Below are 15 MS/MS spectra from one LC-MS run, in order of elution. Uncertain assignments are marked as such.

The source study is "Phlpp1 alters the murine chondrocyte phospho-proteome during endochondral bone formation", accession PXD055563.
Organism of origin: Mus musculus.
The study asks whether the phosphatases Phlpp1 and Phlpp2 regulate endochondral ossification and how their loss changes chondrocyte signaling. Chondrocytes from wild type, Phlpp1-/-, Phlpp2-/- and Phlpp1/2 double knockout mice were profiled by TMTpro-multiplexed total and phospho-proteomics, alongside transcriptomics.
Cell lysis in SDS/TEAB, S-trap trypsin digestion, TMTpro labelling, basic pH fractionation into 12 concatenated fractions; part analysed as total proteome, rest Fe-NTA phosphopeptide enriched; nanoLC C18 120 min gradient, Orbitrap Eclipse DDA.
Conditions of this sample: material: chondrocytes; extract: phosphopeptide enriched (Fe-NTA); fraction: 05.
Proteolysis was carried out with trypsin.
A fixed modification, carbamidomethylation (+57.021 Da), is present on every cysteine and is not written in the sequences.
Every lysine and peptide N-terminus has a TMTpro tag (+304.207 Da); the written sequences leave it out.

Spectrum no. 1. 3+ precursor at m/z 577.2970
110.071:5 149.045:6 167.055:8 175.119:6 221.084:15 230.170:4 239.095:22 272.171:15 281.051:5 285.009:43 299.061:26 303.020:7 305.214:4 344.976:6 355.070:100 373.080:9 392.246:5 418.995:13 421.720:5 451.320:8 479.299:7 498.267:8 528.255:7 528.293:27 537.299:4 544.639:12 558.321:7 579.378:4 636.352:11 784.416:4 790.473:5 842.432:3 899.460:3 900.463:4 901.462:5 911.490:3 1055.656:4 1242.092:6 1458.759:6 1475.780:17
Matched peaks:
- y1, 451.320
- y2, 579.378
- y4, 790.473
- b3, 636.352
- b5-H3PO4, 842.432
- b5-H3PO4(2+), 421.720
- precursor-H3PO4(3+), 544.639
- immonium H, 110.071
- whole tag, 305.214
Call: TTEHS(ph)PNQK (confidence 90%)
Theoretical neutral mass: 1728.8693 Da
Precursor neutral mass: 1728.869 Da
Order not shown by the fragments: T1-E3, H4-S5, P6-N7

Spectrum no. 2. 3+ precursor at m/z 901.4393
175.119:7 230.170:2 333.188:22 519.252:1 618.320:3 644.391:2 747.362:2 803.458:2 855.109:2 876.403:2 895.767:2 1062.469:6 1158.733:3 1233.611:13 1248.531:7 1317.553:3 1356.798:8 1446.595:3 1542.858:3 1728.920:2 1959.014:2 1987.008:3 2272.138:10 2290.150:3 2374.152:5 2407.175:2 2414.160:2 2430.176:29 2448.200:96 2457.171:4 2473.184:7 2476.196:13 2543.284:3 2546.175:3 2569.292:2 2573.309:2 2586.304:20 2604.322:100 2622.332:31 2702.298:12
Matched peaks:
- y1, 175.119
- y3, 333.188
- y5, 519.252
- y6, 618.320
- y7, 747.362
- y8, 876.403
- y10, 1062.469
- y12, 1248.531
- b4, 1158.733
- b5(2+), 644.391
- b16, 2457.171
- y13-H3PO4, 1317.553
- y14-H3PO4, 1446.595
- b6-H3PO4, 1356.798
- b8-H3PO4, 1542.858
- b10-H3PO4, 1728.920
- b12-H3PO4, 1987.008
- b15-H3PO4, 2272.138
- precursor-NH3(3+), 895.767
- precursor, 2702.298
Call: KQHRES(ph)GEGEEEVADSAR (confidence 99%)
Theoretical neutral mass: 2701.2954 Da
Precursor neutral mass: 2701.296 Da
Order not shown by the fragments: K1-R4, G7-E8, G9-E10, A14-D15

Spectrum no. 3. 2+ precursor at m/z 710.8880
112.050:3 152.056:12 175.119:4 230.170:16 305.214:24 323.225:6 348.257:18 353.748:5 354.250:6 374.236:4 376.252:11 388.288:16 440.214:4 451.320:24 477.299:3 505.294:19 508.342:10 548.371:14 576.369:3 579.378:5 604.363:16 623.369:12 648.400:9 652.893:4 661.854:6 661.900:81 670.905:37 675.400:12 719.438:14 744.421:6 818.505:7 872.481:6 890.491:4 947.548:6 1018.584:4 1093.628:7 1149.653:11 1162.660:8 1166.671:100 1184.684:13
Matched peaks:
- y1, 451.320
- y2, 579.378
- b1, 376.252
- b2, 505.294
- b3, 604.363
- b4, 675.400
- y3-H3PO4, 648.400
- y4-H3PO4, 719.438
- y5-H3PO4, 818.505
- y6-H3PO4, 947.548
- b5-H3PO4, 744.421
- b6-H3PO4, 872.481
- a1, 348.257
- a2, 477.299
- a3, 576.369
- precursor-H3PO4(2+), 661.900
- whole tag, 305.214
Call: AEVAS(ph)QK (confidence 99%)
Theoretical neutral mass: 1419.7620 Da
Precursor neutral mass: 1419.761 Da
Order not shown by the fragments: none

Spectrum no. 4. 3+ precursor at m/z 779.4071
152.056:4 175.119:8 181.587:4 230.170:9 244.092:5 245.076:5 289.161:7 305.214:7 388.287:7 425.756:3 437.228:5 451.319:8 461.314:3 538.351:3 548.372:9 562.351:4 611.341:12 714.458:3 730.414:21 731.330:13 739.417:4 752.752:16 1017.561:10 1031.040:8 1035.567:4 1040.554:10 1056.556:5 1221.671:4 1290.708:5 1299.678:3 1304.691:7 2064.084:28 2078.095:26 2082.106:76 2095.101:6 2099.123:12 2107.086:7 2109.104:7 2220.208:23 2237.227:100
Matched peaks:
- y1, 175.119
- y2, 289.161
- y4(2+), 425.756
- y7, 1221.671
- y7(2+), 611.341
- b1, 461.314
- b4-H3PO4, 714.458
- b7-H3PO4, 1017.561
- whole tag, 305.214
Call: RLAS(ph)TSDIEEKENR (confidence 40%); else RLASTS(ph)DIEEKENR (confidence 35%); else RLAST(ph)SDIEEKENR (confidence 15%)
Same sequence; the site is what is uncertain.
Precursor neutral mass: 2335.199 Da

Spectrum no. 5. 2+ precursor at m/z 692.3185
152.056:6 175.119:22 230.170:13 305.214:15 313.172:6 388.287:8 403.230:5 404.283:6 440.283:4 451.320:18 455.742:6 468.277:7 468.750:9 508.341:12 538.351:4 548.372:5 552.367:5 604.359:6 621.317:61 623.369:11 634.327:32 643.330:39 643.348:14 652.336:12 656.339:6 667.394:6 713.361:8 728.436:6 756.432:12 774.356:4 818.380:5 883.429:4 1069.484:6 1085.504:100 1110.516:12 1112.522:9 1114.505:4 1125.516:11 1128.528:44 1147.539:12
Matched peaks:
- y1, 175.119
- y3, 403.230
- b1, 468.277
- b3, 656.339
- b4, 713.361
- y8-H3PO4, 818.380
- b6-H3PO4, 883.429
- a1, 440.283
- precursor-H3PO4(2+), 643.330
- whole tag, 305.214
Call: YGMGTS(ph)VER (confidence 80%); else YGMGT(ph)SVER (confidence 20%)
Same sequence; the site is what is uncertain.
Precursor neutral mass: 1382.622 Da

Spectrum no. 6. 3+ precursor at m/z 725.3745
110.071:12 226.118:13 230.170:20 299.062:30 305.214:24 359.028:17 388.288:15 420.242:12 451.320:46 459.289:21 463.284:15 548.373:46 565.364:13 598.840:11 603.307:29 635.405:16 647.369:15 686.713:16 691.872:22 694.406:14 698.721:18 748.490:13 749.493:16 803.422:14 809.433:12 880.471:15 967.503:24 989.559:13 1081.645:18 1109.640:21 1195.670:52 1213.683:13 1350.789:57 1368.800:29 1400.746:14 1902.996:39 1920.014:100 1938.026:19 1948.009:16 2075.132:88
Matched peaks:
- y1, 451.320
- y2, 565.364
- y3, 694.406
- y4, 809.433
- y5, 880.471
- y6, 967.503
- b7-H3PO4, 1109.640
- b8-H3PO4(2+), 598.840
- b10-H3PO4(2+), 691.872
- immonium H, 110.071
- whole tag, 305.214
Call: RLSES(ph)LHSADENK (confidence 50%); else RLS(ph)ESLHSADENK (confidence 45%)
Same sequence; the site is what is uncertain.
Precursor neutral mass: 2173.102 Da

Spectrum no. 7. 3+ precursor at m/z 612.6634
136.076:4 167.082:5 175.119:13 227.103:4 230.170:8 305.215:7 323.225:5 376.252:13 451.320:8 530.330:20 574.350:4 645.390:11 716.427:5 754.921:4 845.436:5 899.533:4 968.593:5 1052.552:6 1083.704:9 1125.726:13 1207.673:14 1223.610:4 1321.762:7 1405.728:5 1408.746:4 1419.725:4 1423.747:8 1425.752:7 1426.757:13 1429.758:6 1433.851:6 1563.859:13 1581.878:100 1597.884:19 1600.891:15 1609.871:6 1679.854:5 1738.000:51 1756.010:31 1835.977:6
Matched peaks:
- y1, 175.119
- y4, 530.330
- y7, 845.436
- b7, 1419.725
- b7-H3PO4, 1321.762
- b9-H3PO4, 1563.859
- precursor, 1835.977
- whole tag, 305.215
Call: SKS(ph)AEDLLER (confidence 60%); else S(ph)KSAEDLLER (confidence 30%)
Same sequence; the site is what is uncertain.
Precursor neutral mass: 1834.968 Da

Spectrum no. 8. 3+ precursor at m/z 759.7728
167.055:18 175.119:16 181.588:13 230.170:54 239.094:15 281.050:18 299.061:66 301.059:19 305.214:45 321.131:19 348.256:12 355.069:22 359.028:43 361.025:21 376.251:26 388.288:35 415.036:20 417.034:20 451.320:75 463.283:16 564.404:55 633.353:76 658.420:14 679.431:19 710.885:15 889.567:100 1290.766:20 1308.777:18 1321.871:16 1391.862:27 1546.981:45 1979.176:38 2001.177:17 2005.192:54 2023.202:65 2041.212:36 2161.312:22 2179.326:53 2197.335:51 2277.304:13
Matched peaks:
- y1, 451.320
- y2, 564.404
- y3, 679.431
- y5, 889.567
- y6, 1321.871
- y8, 1546.981
- b1, 376.251
- b2, 463.283
- b4-H3PO4, 633.353
- b7-H3PO4, 1290.766
- a1, 348.256
- precursor, 2277.304
- internal PQK, 658.420
- whole tag, 305.214
Call: ASTS(ph)PQKPLDLK (confidence 85%); else AST(ph)SPQKPLDLK (confidence 10%)
Same sequence; the site is what is uncertain.
Theoretical neutral mass: 2276.2963 Da
Precursor neutral mass: 2276.297 Da
Order not shown by the fragments: T3-S4, P5-Q6, P8-L9

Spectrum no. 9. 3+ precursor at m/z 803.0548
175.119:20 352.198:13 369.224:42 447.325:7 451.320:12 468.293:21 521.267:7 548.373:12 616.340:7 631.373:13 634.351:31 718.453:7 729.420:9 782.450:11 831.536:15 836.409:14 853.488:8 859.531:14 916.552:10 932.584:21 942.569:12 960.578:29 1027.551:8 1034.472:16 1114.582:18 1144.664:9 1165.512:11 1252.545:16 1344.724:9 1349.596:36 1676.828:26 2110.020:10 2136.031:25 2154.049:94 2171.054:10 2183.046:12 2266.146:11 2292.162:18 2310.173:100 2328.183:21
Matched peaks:
- y1, 175.119
- y5, 521.267
- y6, 634.351
- y8, 836.409
- b5, 859.531
- b6, 960.578
- b8, 1144.664
- y10-H3PO4, 1034.472
- y11-H3PO4, 1165.512
- y12-H3PO4, 1252.545
- y13-H3PO4, 1349.596
- y16-H3PO4, 1676.828
- b3-NH3, 616.340
- b4-NH3, 729.420
- b6-H2O, 942.569
- b10-H3PO4, 1344.724
- a5, 831.536
- a6, 932.584
Call: RDGLLTPSMS(ph)ESDLTTSGR (confidence 95%)
Theoretical neutral mass: 2406.1423 Da
Precursor neutral mass: 2406.143 Da
Order not shown by the fragments: R1-L5, P7-S8, M9-E11, S12-D13, T15-G18

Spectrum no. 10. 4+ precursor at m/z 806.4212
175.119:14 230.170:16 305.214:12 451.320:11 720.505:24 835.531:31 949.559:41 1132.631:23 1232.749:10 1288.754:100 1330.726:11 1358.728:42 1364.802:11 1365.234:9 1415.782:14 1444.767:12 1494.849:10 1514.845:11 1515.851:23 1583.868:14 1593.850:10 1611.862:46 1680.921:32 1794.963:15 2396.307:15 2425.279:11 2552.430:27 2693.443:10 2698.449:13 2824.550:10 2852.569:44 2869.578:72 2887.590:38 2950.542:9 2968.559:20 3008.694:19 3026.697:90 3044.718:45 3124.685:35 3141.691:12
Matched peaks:
- y1, 175.119
- y3, 720.505
- y4, 835.531
- y8, 1288.754
- y10, 1514.845
- b6, 1330.726
- b7, 1444.767
- y11-H3PO4, 1583.868
- y12-H3PO4, 1680.921
- y13-H3PO4, 1794.963
- y17-H3PO4, 2552.430
- b6-H3PO4, 1232.749
- whole tag, 305.214
Call: TS(ph)PLKDNPS(ph)PEPQLDDIKR (confidence 95%)
Theoretical neutral mass: 3221.6556 Da
Precursor neutral mass: 3221.656 Da
Order not shown by the fragments: T1-D6, P8-S9, P10-E11, P12-D15, I17-K18

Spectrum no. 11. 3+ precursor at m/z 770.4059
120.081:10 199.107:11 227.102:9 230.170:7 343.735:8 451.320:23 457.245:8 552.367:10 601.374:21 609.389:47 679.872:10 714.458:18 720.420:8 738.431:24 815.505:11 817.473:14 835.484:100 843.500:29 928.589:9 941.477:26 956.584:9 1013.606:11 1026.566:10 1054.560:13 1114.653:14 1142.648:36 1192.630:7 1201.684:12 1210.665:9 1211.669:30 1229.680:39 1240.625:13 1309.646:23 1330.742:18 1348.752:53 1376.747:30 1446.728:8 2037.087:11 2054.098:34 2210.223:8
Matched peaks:
- y1, 451.320
- y2, 552.367
- y3, 609.389
- y4, 738.431
- y5, 835.484
- b5, 941.477
- b6, 1054.560
- b8, 1240.625
- y4-H2O, 720.420
- y5-H2O, 817.473
- b3-H3PO4, 601.374
- b4-H3PO4, 714.458
- b5-H3PO4, 843.500
- b6-H3PO4, 956.584
- b7-H3PO4, 1013.606
- b8-H3PO4, 1142.648
- b9-H3PO4, 1229.680
- b9-H2O, 1309.646
- b10-H3PO4, 1376.747
- a6, 1026.566
- internal PE-CO, 199.107
- internal PE, 227.102
- immonium F, 120.081
Call: RAS(ph)LEIGESFPEGTK (confidence 99%)
Theoretical neutral mass: 2308.1961 Da
Precursor neutral mass: 2308.196 Da
Order not shown by the fragments: R1-E5, G7-E8, S9-F10

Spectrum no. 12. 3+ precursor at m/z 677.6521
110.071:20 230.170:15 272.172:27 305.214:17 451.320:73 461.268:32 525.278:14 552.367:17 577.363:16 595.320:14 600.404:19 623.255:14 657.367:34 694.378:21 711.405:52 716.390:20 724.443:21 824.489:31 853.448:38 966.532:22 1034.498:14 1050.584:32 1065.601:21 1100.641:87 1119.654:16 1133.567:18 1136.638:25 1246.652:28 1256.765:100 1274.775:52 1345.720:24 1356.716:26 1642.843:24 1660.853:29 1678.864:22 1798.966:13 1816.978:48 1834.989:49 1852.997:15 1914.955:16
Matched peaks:
- y2, 272.172
- y5, 711.405
- y6, 824.489
- y8, 1050.584
- y5-NH3, 694.378
- b2-H3PO4, 461.268
- b5-H3PO4, 716.390
- whole tag, 305.214
Call: SS(ph)PASS(ph)PELPWRPR (confidence 55%); else S(ph)SPASS(ph)PELPWRPR (confidence 20%); else SSPAS(ph)S(ph)PELPWRPR (confidence 10%)
Same sequence; the site is what is uncertain.
Precursor neutral mass: 2029.934 Da

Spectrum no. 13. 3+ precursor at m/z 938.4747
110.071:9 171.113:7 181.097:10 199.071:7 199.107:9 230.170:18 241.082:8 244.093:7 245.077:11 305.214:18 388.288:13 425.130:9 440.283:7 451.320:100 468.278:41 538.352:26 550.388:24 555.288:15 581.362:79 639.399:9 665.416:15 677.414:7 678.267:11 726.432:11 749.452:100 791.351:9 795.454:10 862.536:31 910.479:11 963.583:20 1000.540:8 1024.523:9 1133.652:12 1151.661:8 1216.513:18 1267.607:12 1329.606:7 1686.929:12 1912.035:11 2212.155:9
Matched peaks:
- y1, 451.320
- y2, 538.352
- y3, 639.399
- y4, 726.432
- b1, 468.278
- b2, 581.362
- b4, 749.452
- b5, 862.536
- b6, 963.583
- b8, 1151.661
- y5-H3PO4, 795.454
- y6-H3PO4, 910.479
- y7-H3PO4, 1024.523
- y9-H3PO4, 1267.607
- b8-H2O, 1133.652
- a1, 440.283
- internal TP-CO, 171.113
- internal TP-H2O, 181.097
- internal TP, 199.107
- internal NE, 244.093
- whole tag, 305.214
Call: YLPAITSTPTVNENDS(ph)STSK (confidence 95%)
Theoretical neutral mass: 2812.4029 Da
Precursor neutral mass: 2812.402 Da
Order not shown by the fragments: P3-A4, S7-T8, P9-S16

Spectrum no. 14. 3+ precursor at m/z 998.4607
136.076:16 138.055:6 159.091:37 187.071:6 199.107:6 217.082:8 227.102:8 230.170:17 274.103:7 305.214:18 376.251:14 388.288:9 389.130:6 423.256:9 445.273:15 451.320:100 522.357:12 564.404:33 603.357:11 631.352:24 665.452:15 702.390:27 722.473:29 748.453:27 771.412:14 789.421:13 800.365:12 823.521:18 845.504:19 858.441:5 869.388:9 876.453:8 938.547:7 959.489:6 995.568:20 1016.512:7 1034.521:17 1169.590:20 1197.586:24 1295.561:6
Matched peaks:
- y1, 451.320
- y2, 564.404
- y3, 665.452
- y4, 722.473
- y5, 823.521
- y6, 938.547
- y7, 995.568
- b1, 376.251
- b4, 800.365
- b9, 1295.561
- b2-H3PO4, 445.273
- b3-H3PO4, 631.352
- b4-H3PO4, 702.390
- b5-H3PO4, 789.421
- b5-H2O, 869.388
- b6-H3PO4, 876.453
- b8-H3PO4, 1034.521
- b9-H3PO4, 1197.586
- internal GE, 187.071
- internal SE, 217.082
- internal SEG, 274.103
- internal GEDS, 389.130
- immonium Y, 136.076
- immonium W, 159.091
- whole tag, 305.214
Call: AS(ph)WASSTGYWGEDSEGDTGTIK (confidence 99%)
Theoretical neutral mass: 2992.3625 Da
Precursor neutral mass: 2992.360 Da
Order not shown by the fragments: S2-A4, S5-Y9, W10-E15

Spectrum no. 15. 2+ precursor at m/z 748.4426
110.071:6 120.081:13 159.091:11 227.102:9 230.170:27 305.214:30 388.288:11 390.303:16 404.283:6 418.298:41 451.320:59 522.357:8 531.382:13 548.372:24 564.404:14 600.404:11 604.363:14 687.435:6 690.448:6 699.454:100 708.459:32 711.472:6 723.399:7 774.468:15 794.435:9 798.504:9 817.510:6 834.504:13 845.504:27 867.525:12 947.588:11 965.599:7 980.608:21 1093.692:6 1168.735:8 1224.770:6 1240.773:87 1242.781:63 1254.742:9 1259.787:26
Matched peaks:
- y1, 451.320
- y2, 564.404
- y3, 711.472
- y4, 798.504
- b1, 418.298
- b2, 531.382
- y5-H3PO4, 867.525
- y6-H3PO4, 980.608
- b3-H3PO4, 600.404
- b4-H3PO4, 687.435
- b5-H3PO4, 834.504
- b6-H3PO4, 947.588
- a1, 390.303
- precursor-H3PO4(2+), 699.454
- immonium F, 120.081
- whole tag, 305.214
Call: LLS(ph)SFLK (confidence 50%); else LIS(ph)SFLK (confidence 50%)
I/L variants: identical fragment masses.
Precursor neutral mass: 1494.871 Da